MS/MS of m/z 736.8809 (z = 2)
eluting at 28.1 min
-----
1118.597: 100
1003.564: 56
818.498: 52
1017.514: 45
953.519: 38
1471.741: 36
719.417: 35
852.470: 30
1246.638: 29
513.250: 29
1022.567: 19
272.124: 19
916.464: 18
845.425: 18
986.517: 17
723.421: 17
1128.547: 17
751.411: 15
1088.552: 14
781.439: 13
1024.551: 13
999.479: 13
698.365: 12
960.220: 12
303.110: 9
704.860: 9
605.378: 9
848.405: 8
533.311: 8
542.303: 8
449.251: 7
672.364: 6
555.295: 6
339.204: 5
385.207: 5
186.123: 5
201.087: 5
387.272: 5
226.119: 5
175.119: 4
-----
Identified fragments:
303.110	y2
513.250	y4
698.365	y6
845.425	y7
916.464	y8
1017.514	y9
1088.552	y10
672.364	y13^2+
201.087	b2
272.124	b3
385.207	b4
449.251	y4-64
852.470	y8-64
953.519	y9-64
1024.551	y10-64
Leading candidate: EAALATAFGKPIHM(ox)
Confidence: firm
PTMs: oxidation on M14; Theoretical neutral mass: 1471.7493 Da; Matched intensity: 35%; Bond coverage: 10 of 13; Order not fixed by the main ion series: G9-K10, P11-I12, H13-M14

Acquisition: Species: Chlamydomonas reinhardtii. The study examines how UV-B exposure changes the proteome of the green alga Chlamydomonas reinhardtii, with attention to photoprotection and light-harvesting complex proteins. Cells were exposed to UV-B or kept under a UV-B-blocking filter, both under dim white light, for 16 h, in three biological replicates each. Sample details: material: cells, membrane-enriched pellet; treatment: control (UV-B blocked); time: 16 h; medium: High Salt Medium. Proteins were cut into peptides with trypsin. Acquisition was done on Q Exactive HF.